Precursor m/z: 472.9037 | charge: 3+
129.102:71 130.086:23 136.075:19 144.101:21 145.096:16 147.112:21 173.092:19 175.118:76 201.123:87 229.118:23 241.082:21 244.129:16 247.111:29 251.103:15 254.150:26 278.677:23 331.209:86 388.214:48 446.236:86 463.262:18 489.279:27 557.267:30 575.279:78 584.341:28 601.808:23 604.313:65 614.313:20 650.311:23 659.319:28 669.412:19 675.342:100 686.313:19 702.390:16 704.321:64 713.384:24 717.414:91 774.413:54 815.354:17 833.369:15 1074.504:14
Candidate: VDKGLAEEEDGVR - 0.99
Mods: none; Formula: C58H97N17O24; Error: +0.0 ppm; Share of listed intensity explained: 42%; Bond coverage: 9 of 12; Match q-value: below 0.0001; Observed mass: 1415.689 Da; Order not shown by the fragments: G4-A6, G11-V12
Annotation: 175.118 y1 +R, 331.209 y3 +GV, 446.236 y4 +D, 575.279 y5 +E, 704.321 y6 +E, 833.369 y7 +E, 1074.504 y10 +GLA, 601.808 y11^2 +K, 659.319 y12^2 +D, 584.341 b6, 713.384 b7 +E, 557.267 y5-H2O, 686.313 y6-H2O, 815.354 y7-H2O, 650.311 y12-H2O^2, 244.129 int DK

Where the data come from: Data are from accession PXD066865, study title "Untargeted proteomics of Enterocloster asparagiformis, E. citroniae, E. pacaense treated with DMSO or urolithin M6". Experimental condition: material: cell lysate; treatment: vehicle (DMSO); time: 4 h. Enzymatic digestion was performed using trypsin. Measured on Orbitrap Fusion.